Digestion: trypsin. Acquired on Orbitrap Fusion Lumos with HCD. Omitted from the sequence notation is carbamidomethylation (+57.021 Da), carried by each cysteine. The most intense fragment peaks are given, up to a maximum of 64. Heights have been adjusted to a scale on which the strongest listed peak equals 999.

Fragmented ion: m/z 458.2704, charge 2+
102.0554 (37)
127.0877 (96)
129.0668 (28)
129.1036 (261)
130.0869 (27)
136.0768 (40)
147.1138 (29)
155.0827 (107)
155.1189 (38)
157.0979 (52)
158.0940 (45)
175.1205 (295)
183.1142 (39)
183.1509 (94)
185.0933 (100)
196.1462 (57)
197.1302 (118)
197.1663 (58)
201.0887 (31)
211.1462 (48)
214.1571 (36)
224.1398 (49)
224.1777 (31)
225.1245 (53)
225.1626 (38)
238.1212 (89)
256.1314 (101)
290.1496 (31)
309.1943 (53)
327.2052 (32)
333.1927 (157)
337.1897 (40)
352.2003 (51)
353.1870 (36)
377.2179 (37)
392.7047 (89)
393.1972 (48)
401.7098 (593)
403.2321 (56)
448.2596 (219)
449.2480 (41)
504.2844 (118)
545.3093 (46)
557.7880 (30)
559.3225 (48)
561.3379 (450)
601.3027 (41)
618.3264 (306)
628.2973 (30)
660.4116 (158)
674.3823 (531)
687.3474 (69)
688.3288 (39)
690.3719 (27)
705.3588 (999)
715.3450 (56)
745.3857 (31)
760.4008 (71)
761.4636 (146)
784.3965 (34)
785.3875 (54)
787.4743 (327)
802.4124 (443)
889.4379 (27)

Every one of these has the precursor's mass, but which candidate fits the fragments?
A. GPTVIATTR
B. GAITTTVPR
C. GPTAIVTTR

A fits best.

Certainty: secure, 99%
What each peak is: 127.0877 is a_2, 155.0827 is b_2, 158.0940 is y_1-NH3, 175.1205 is y_1, 238.1212 is b_3-H2O, 256.1314 is b_3, 337.1897 is b_4-H2O, 377.2179 is y_3, 448.2596 is y_4, 561.3379 is y_5, 660.4116 is y_6, 761.4636 is y_7